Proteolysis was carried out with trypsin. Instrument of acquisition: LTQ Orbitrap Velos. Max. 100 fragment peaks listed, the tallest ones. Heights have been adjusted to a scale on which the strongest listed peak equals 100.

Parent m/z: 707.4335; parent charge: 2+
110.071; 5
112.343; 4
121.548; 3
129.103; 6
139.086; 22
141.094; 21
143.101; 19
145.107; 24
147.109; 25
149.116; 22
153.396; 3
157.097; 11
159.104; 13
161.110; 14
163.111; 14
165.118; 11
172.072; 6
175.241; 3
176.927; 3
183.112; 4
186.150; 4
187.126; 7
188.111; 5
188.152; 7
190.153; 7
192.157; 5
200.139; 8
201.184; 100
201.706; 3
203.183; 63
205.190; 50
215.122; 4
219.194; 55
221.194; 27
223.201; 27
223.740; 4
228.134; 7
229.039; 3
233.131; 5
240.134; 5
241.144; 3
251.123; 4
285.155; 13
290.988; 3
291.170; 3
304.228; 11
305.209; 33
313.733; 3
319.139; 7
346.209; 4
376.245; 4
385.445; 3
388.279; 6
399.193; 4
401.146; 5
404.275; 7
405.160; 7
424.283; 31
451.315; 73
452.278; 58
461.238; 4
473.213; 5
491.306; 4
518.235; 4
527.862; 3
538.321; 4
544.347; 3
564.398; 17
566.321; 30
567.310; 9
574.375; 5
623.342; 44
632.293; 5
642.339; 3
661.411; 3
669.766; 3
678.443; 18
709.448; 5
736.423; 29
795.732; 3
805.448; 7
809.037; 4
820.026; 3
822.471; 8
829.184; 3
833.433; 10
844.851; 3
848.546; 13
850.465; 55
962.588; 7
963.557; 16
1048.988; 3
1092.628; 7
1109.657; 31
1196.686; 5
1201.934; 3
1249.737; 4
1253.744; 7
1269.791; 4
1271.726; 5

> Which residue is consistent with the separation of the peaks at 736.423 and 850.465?
The gap comes to 114.042. The residue that fits is asparagine (N), residue mass 114.043.

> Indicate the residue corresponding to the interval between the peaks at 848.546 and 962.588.
Between the peaks lies a gap of 114.042, matching asparagine (N), for which the residue mass is 114.043.

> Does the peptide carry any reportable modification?
Modified: yes (an iTRAQ 8-plex tag on the N-terminus and an iTRAQ 8-plex tag on K7).

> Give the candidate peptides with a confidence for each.
[+304.2054]-FNGLNIK[+304.2054], firm

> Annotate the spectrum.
[(451.315, "y1"), (564.398, "y2"), (678.443, "y3"), (848.546, "y5"), (962.588, "y6"), (452.278, "b1"), (566.321, "b2"), (623.342, "b3"), (736.423, "b4"), (850.465, "b5"), (963.557, "b6"), (661.411, "y3-NH3"), (833.433, "b5-NH3"), (424.283, "a1"), (538.321, "a2"), (822.471, "a5"), (285.155, "int. NGL"), (399.193, "int. NGLN"), (305.209, "cleaved tag")]

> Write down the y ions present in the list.
y1, y2, y3, y5 and y6.